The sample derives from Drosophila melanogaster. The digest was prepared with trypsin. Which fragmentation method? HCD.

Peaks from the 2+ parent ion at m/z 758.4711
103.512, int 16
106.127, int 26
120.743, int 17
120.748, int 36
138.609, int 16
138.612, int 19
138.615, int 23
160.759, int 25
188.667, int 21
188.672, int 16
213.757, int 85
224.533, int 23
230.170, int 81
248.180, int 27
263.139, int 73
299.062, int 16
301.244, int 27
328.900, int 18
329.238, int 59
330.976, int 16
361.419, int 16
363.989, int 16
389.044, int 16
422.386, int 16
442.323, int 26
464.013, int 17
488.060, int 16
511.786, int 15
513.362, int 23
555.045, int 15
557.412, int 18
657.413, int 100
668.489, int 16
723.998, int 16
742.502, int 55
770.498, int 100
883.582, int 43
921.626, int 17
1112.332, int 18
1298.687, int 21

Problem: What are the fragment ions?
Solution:
263.14,y2 +PF
329.24,b1 +[+229.1629]-V
442.32,b2 +L
513.36,b3 +A
657.41,b5 +SG
770.50,b6 +L
883.58,b7 +L
301.24,a1
742.50,a6
230.17,cleaved tag

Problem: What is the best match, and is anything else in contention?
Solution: [+229.1629]-VLASGLLLVTGPF (near certain, 99%)

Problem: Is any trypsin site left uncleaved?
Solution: None present.

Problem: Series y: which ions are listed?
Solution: y2.

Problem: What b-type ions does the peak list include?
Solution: b1, b2, b3, b5, b6 and b7.